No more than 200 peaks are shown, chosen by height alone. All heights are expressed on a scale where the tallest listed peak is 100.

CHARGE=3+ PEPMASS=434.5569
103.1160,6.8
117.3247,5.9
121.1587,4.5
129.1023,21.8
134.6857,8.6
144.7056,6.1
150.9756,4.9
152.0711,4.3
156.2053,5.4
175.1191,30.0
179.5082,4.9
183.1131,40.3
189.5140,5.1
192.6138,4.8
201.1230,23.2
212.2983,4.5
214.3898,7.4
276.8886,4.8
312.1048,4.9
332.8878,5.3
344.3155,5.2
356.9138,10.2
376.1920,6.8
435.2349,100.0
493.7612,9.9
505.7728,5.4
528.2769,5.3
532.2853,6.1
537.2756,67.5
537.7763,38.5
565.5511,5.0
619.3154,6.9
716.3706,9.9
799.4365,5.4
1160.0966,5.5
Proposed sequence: EVSNRPSGVSNR - 0.99
Molecular formula: C51H88N20O20
Precursor error: +0.4 ppm
Share of listed intensity explained: 42%
Backbone bonds with an ion: 7 of 11
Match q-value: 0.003
Source protein: Immunoglobulin lambda variable 2-14 (IGLV2-14, P01704)
Location: 71-82
Measured neutral mass: 1300.649 Da
Specificity: one end was not made by the enzyme
Order taken from the database: E1-V2, N4-R5, G8-V9, S10-N11
Labelled peaks: y1 175.1191, a2 201.1230, y3 376.1920, y9++ 493.7612, y10-H2O++ 528.2769, y5 532.2853, y10++ 537.2756, y10++ iso1 537.7763, y6 619.3154, y7 716.3706

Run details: The sample derives from Homo sapiens. The sample: material: cerebrospinal fluid. Digest: trypsin. The mass spectrometer was Q Exactive HF.